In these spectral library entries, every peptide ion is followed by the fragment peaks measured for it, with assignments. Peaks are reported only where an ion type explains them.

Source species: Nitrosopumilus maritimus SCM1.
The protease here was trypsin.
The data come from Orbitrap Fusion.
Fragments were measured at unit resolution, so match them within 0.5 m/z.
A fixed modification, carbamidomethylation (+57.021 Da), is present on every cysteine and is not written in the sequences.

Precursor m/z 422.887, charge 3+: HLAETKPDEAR
1) 157.12 [2] = y1-18
2) 158.13 [2] = y1-17
3) 175.15 [9] = y1
4) 223.25 [29] = a2
5) 246.24 [22] = y2
6) 251.19 [43] = b2
7) 294.19 [35] = y5(2+) or a3
8) 304.24 [14] = b3-18
9) 322.23 [6] = b3
10) 375.27 [25] = y3
11) 376.21 [5] = y3 iso1
12) 451.27 [13] = b4
13) 452.30 [3] = b4 iso1
14) 490.29 [22] = y4
15) 491.25 [6] = y4 iso1
16) 508.79 [8] = y9(2+)
17) 534.27 [9] = b5-18
18) 535.29 [3] = b5-18 iso1
19) 552.33 [6] = b5
20) 565.34 [5] = y10(2+)
21) 587.34 [100] = y5
22) 588.31 [32] = y5 iso1
23) 715.40 [3] = y6
24) 816.42 [5] = y7
25) 817.42 [4] = y7 iso1
ID confidence: very high

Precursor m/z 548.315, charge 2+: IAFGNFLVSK
1) 120.12 [54] = immonium F
2) 129.14 [16] = y1-18
3) 147.05 [8] = y1
4) 157.16 [74] = a2
5) 185.15 [63] = b2
6) 217.07 [7] = y2-17
7) 234.13 [25] = y2
8) 333.26 [21] = y3
9) 446.27 [18] = y4
10) 456.30 [19] = y8(2+)
11) 593.33 [9] = y5
12) 633.40 [13] = b6-17
13) 650.25 [7] = b6
14) 707.52 [12] = y6
15) 747.44 [8] = y7-17
16) 764.48 [72] = y7
17) 765.39 [34] = y7 iso1
18) 862.47 [8] = b8
19) 911.58 [100] = y8
20) 912.54 [46] = y8 iso1
21) 982.59 [49] = y9
22) 983.62 [35] = y9 iso1
ID confidence: very high

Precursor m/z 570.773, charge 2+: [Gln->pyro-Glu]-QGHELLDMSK
1) 110.08 [18] = immonium H
2) 129.14 [41] = y1-18
3) 147.16 [54] = y1
4) 234.13 [57] = y2
5) 278.15 [31] = a3
6) 306.18 [88] = b3
7) 347.22 [16] = y3-18
8) 365.23 [58] = y3
9) 366.17 [13] = y3 iso1
10) 407.24 [28] = a4
11) 435.23 [93] = b4
12) 436.14 [19] = b4 iso1
13) 480.28 [47] = y4
14) 486.80 [35] = y8(2+)
15) 520.32 [29] = a5
16) 548.31 [80] = b5
17) 561.83 [31] = parent-18(2+)
18) 593.33 [43] = y5
19) 661.38 [32] = b6
20) 706.45 [49] = y6
21) 707.45 [21] = y6 iso1
22) 748.41 [18] = a7
23) 776.40 [100] = b7
24) 777.40 [48] = b7 iso1
25) 835.50 [57] = y7
26) 836.47 [24] = y7 iso1
27) 976.49 [21] = b9-18
ID confidence: very high

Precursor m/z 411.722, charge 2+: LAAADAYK
1) 129.15 [14] = y1-18
2) 136.11 [10] = immonium Y
3) 147.10 [18] = y1
4) 157.19 [90] = a2
5) 185.17 [53] = b2
6) 256.23 [6] = b3
7) 292.20 [6] = y2-18
8) 310.22 [43] = y2
9) 355.20 [3] = y7(2+)
10) 381.25 [32] = y3
11) 382.21 [6] = y3 iso1
12) 478.31 [2] = y4-18
13) 496.32 [18] = y4
14) 497.27 [6] = y4 iso1
15) 567.33 [28] = y5
16) 568.38 [9] = y5 iso1
17) 638.41 [100] = y6
18) 639.37 [36] = y6 iso1
19) 691.38 [4] = y7-18
20) 709.43 [83] = y7
21) 710.40 [32] = y7 iso1
ID confidence: very high